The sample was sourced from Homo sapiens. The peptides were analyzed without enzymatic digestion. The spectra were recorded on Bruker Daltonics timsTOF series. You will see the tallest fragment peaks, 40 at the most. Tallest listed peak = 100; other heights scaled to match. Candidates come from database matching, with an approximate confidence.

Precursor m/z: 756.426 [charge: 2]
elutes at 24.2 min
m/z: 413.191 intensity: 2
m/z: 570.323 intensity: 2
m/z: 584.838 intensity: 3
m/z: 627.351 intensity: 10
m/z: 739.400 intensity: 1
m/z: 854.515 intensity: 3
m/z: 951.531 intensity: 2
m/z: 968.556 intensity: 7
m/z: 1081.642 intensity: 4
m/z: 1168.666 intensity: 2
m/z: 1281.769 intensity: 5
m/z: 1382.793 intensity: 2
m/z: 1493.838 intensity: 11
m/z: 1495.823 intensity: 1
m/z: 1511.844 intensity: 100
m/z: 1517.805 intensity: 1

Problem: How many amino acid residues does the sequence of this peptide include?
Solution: Length: 14 residues.

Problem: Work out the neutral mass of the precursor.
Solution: The m/z less the proton mass (1.00728), all multiplied by 2, is 1510.837 Da.

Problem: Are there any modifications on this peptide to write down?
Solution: No, none.

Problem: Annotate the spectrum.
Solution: y5 (570.323), y6 +G (627.351), y8 +VK (854.515), y9 +N (968.556), y10 +L (1081.642), y11 +S (1168.666), y11²⁺ (584.838), y12 +I (1281.769), y13 +T (1382.793), y9-NH3 (951.531), b4-H2O (413.191), b7-H2O (739.400), precursor (1511.844)

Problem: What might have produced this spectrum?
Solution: ETISLNVKGPGLQR - 99%

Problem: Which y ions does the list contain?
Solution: y5, y6, y8, y9, y10, y11, y12 and y13.